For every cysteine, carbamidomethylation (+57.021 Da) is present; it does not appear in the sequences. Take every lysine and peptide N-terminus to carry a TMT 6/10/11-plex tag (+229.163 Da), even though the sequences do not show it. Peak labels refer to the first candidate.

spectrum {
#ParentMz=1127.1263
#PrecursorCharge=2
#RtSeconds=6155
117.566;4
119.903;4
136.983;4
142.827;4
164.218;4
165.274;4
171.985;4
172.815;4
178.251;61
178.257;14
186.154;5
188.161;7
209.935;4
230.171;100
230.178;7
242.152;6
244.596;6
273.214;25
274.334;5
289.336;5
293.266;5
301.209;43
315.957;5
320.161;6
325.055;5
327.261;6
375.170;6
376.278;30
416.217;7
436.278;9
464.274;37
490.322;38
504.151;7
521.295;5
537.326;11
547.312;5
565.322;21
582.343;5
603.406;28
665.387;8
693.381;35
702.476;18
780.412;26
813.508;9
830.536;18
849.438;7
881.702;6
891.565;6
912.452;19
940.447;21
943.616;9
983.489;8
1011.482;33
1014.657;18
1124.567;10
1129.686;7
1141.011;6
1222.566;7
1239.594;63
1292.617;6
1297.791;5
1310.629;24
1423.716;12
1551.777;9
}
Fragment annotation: 376.278 y_1 +K; 490.322 y_2 +N; 603.406 y_3 +L; 702.476 y_4 +V; 830.536 y_5 +Q; 943.616 y_6 +I; 1014.657 y_7 +A; 1129.686 y_8 +D; 301.209 b_1 +A; 464.274 b_2 +Y; 565.322 b_3 +T; 693.381 b_4 +Q; 780.412 b_5 +S; 940.447 b_6 +C; 1011.482 b_7 +A; 1124.567 b_8 +L; 1239.594 b_9 +D; 1310.629 b_10 +A; 1423.716 b_11 +I; 1551.777 b_12 +Q; 813.508 y_5-NH3; 547.312 b_3-H2O; 1222.566 b_9-NH3; 1292.617 b_10-H2O; 273.214 a_1; 436.278 a_2; 537.326 a_3; 665.387 a_4; 912.452 a_6; 983.489 a_7; 242.152 internal IQ; 230.171 cleaved tag
First choice: AYTQSCALDAIQVLNK (secure)
Molecular formula: C93[13C]8H167N23[15N]2O30S | Calculated mass: 2252.2240 Da | Share of listed intensity explained: 75% | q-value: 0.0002 | From protein: Formylmethanofuran dehydrogenase subunit E region (Dhaf_2992, B8FYU2) | Position in protein: 50-65 | Organism: Desulfitobacterium hafniense | Measured neutral mass: 2252.238 Da | Order not fixed by the main ion series: none

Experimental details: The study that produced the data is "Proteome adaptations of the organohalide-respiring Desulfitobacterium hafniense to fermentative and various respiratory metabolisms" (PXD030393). The sample analysed here came from Desulfitobacterium hafniense DCB-2. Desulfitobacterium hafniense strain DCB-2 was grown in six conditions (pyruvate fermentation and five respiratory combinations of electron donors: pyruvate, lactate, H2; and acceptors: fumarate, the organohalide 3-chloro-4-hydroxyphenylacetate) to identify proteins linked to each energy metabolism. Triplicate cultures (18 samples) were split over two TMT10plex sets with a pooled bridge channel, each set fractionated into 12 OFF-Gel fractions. Recorded for this sample: strain: DCB-2; material: cells; extract: OFF-Gel peptide fraction; fraction: 07. Digestion: trypsin. Precursors were fragmented using HCD; instrument: Orbitrap Fusion Lumos.